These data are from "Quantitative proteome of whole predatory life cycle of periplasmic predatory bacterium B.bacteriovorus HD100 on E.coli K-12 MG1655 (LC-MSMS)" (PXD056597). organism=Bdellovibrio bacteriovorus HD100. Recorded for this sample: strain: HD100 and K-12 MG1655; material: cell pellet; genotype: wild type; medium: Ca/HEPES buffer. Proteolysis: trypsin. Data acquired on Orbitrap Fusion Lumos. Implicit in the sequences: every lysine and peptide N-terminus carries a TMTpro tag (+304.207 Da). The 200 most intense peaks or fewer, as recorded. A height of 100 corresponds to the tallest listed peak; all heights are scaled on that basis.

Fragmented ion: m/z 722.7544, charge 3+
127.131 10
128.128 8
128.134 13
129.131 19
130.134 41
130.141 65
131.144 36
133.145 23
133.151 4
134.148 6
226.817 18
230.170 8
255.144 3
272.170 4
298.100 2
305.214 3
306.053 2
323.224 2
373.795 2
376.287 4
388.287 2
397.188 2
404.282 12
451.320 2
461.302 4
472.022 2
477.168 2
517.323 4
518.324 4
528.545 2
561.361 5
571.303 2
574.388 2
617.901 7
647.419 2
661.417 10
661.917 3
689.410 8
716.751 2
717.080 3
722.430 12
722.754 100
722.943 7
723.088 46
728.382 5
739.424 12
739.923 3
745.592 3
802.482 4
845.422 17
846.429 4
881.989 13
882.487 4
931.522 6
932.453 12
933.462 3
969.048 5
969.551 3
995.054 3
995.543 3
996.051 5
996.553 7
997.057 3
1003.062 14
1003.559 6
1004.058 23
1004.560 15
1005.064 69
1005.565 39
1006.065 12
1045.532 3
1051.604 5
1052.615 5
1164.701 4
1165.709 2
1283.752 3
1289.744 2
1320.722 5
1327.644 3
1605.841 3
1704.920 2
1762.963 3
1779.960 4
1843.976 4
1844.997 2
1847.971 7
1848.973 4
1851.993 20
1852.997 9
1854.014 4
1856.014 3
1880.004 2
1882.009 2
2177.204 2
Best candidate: VGIDKLSPGQYQPR
Est. probability: 99%
PTMs: only the fixed ones | Formula: C85[13C]14H162N22[15N]4O27 | Explained intensity: 57% | Bonds covered: 9 of 13 | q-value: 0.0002 | Observed mass: 2165.241 Da | Residues the ladder does not order: P8-Q10, Y11-Q12, P13-R14
Matched peaks:
722.754,precursor^3+
130.141,reporter ion
723.088,precursor^3+ 13C
130.134,reporter ion
131.144,reporter ion
133.145,reporter ion
129.131,reporter ion
845.422,y7
881.989,y13^2+
128.134,reporter ion
739.424,y10^2+
404.282,b1
932.453,y8
127.131,reporter ion
661.417,b7^2+
128.128,reporter ion
689.410,b4
617.901,b6^2+
134.148,reporter ion
561.361,b5^2+
133.151,reporter ion
802.482,b10^2+
376.287,a1
461.302,b2
272.170,y2
846.429,y7 13C
882.487,y13^2+ 13C
1045.532,y9
305.214,whole tag
717.080,precursor-H2O^3+ 13C
739.923,y10^2+ 13C
933.462,y8 13C
255.144,y2-NH3
661.917,b7^2+ 13C
1762.963,y13
716.751,precursor-H2O^3+
574.388,b3